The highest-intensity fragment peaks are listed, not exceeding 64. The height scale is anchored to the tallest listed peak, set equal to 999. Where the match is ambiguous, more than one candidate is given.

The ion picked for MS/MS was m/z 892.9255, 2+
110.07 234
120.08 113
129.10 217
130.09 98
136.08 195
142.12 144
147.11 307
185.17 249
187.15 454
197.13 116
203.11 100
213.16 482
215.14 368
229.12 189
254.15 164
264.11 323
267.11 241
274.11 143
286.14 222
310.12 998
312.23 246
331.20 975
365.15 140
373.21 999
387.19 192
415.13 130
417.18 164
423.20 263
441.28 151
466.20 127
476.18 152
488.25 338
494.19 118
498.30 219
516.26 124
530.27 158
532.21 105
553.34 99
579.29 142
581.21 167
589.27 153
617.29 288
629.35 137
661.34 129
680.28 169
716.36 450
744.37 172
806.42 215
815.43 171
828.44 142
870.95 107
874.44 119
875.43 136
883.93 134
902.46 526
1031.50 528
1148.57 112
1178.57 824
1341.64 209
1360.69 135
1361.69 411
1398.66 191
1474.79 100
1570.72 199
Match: LTGDGYFESVVEDPEK
Reliability: secure, 99%
Other contenders: none in contention
Chemical formula: C79H117N17O30
Calculated mass: 1783.8152 Da
Precursor mass error: +11.9 ppm
Explained intensity: 47%
Taxon: Carnobacterium maltaromaticum
Order not fixed by the main ion series: L1-T2, G3-D4, P14-E15
Identified fragments: y1 147.11 | y3 373.21 | y4 488.25 | y5 617.29 | y6 716.36 | y7 815.43 | y8 902.46 | y9 1031.50 | y9^2+ 516.26 | y10 1178.57 | y11 1341.64 | y12 1398.66 | y14 1570.72 | b2 215.14 | b4 387.19 | y1-18 129.10 | y1-17 130.09 | b2-18 197.13 | b3-18 254.15 | b6-18 589.27 | a2 187.15 | int(VE) 229.12 | int(TGD) 274.11 | F immonium 120.08 | Y immonium 136.08

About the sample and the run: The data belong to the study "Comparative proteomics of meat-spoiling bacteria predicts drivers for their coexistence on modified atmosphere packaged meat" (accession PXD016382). Sample conditions: material: bacterial cells; medium: meat simulation medium; time: exponential growth phase. The protein sample was treated with trypsin for digestion. Acquisition: HCD on Q Exactive HF-X.